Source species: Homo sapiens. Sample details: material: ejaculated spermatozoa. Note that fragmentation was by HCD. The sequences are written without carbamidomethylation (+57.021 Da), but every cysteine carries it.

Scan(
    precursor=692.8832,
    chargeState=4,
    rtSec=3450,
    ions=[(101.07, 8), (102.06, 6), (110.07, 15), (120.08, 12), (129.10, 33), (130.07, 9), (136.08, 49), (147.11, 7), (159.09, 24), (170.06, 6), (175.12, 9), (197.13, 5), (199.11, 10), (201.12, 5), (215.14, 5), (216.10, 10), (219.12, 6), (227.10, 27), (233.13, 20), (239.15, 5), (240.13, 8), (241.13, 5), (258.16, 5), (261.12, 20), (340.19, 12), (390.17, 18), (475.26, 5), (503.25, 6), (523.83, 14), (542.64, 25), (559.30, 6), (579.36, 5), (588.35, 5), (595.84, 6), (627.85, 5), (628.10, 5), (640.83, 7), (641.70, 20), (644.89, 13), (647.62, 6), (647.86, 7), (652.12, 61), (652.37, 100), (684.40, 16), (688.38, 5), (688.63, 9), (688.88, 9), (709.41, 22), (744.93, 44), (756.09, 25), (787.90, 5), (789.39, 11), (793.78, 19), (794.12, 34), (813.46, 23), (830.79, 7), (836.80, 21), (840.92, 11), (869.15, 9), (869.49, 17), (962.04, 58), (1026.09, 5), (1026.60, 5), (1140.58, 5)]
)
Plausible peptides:
#1 YPELSQKPSIHAELELTPRPLPPR - secure
Chemical formula: C126H202N34O36
Precursor mass error: +0.6 ppm
Matched intensity: 81%
Bond coverage: 14 of 23
Precursor neutral mass: 2767.504 Da
Order not fixed by the main ion series: S5-Q6, P8-I10, L16-R19, P20-P23
Peak annotations:
652.37	y23^4+ isotope
652.12	y23^4+
962.04	y17^2+
136.08	imm. Y
744.93	y13^2+
794.12	y21^3+ isotope
227.10	int PE
542.64	y14^3+
756.09	y20^3+
813.46	y14^2+
709.41	y12^2+
836.80	y22^3+
641.70	y17^3+
233.13	a2
261.12	b2
793.78	y21^3+
390.17	b3
869.49	y23^3+ isotope
684.40	y18^3+
110.07	imm. H
523.83	y9^2+
644.89	y11^2+
340.19	int PEL
199.11	int TP
216.10	int SQ
869.15	y23^3+
688.63	p-NH3^4+
175.12	y1
688.88	p-NH3^4+ isotope
101.07	imm. Q
640.83	b11^2+
503.25	b4
102.06	imm. E
475.26	a4
588.35	y10^2+
215.14	int LT
1026.09	y18^2+
627.85	y22^4+
628.10	y22^4+ isotope
201.12	int LS
688.38	p-H2O^4+
579.36	y5
197.13	int LT-H2O